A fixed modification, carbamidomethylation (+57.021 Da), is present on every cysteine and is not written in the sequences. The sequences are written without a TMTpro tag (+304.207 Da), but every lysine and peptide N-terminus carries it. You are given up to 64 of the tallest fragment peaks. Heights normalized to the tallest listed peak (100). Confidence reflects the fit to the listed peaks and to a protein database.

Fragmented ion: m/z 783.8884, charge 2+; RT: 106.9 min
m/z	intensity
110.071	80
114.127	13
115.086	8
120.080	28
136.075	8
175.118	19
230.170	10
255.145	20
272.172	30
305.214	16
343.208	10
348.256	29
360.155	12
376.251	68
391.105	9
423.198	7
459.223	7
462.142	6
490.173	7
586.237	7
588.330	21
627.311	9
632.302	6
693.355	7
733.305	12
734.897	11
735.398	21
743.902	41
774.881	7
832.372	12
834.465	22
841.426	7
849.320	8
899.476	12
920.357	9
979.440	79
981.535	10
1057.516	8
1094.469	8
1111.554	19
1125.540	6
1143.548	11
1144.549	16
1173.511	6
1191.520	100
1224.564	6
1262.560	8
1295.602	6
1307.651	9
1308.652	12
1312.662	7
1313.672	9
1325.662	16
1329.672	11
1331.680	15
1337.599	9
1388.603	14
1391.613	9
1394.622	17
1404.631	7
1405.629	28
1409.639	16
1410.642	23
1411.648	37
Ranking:
1. APDFVFY[+79.9663]APR, probability 0.99
Explained intensity: 54% | Cleavages seen: 9 of 9 | Precursor neutral mass: 1565.762 Da
Fragment annotation: imm F at 120.080, imm Y at 136.075, y(1) at 175.118, y(2)-NH3 at 255.145, y(2) at 272.172, whole tag at 305.214, y(3) at 343.208, a(1) at 348.256, int PDF at 360.155, b(1) at 376.251, int FY[+79.9663] at 391.105, int PDFV at 459.223, int FY[+79.9663]A at 462.142, int VFY[+79.9663] at 490.173, y(4) at 586.237, b(3) at 588.330, y(5) at 733.305, parent-H3PO4^2+ at 734.897, b(4) at 735.398, parent-H2O^2+ at 774.881, y(6) at 832.372, b(5) at 834.465, int PDFVFY[+79.9663] at 849.320, y(7) at 979.440, b(6) at 981.535, y(8) at 1094.469, y(9)-H2O at 1173.511, y(9) at 1191.520, b(7) at 1224.564, b(8) at 1295.602

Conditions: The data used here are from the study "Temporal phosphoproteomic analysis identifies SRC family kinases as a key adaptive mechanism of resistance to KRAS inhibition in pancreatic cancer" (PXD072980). The sample under study is from Homo sapiens. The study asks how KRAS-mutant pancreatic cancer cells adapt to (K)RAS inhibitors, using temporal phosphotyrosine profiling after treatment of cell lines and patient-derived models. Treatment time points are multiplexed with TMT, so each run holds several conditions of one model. Conditions of this sample: strain: Panc 04.03; material: pancreatic cancer cells. The digest was prepared with trypsin. The peptide ions were fragmented by HCD; the mass spectrometer was Orbitrap Exploris 480.